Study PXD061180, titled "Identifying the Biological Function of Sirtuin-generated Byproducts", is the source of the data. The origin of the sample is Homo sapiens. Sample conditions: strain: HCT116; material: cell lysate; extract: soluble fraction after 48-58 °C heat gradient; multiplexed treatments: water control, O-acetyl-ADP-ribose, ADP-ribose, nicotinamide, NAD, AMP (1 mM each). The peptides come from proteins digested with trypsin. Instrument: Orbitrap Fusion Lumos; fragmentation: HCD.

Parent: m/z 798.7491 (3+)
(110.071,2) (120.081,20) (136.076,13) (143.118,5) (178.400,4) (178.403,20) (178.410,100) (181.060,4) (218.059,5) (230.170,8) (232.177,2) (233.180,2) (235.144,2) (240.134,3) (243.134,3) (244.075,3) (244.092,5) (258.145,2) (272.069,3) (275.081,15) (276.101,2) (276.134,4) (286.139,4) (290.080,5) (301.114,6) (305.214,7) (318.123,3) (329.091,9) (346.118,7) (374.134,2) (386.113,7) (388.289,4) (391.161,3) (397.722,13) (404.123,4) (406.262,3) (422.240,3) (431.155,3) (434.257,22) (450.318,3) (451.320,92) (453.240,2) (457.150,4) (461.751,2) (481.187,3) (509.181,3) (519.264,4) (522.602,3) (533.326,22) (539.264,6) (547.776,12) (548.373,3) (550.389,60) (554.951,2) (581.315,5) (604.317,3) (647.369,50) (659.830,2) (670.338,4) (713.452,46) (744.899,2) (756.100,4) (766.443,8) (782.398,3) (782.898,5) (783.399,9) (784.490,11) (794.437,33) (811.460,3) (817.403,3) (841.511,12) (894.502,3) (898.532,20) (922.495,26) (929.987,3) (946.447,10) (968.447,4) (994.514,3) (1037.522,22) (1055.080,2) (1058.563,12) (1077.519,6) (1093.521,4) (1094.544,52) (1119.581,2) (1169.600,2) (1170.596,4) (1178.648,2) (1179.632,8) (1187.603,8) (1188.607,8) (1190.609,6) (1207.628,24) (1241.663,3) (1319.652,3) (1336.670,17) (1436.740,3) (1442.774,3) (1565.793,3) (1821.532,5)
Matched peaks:
ion	m/z
y1	451.320
y8	1187.603
b1	434.257
b2	533.326
b3	647.369
b4	794.437
b5	922.495
b6	1037.522
b7	1094.544
b8	1207.628
y8-H2O	1169.600
b7-NH3	1077.519
b8-NH3	1190.609
a1	406.262
a4	766.443
a5	894.502
a8	1179.632
internal-C(cam)GG	275.081
internal-DGI	286.139
internal-QDG	301.114
internal-C(cam)GGA	346.118
internal-FQD	391.161
imm. F	120.081
imm. Y	136.076
tag ion	305.214
y8-H2O isotope	1170.596
y8 isotope	1188.607
Candidate: (tmtpro)-EVNFQDGIDC(cam)GGAYIK(tmtpro)
Reliability: very strong
PTMs: a TMTpro tag on the N-terminus, carbamidomethylation on C10 and a TMTpro tag on K16
Formula: C93[13C]14H166N22[15N]4O33S
Precursor mass error: +3.0 ppm
Share of listed intensity explained: 46%
Cleavages seen: 9 of 15
Protein match: Calmegin (CLGN, O14967)
Precursor neutral mass: 2393.225 Da
Residues whose order the peaks leave open: D9-I15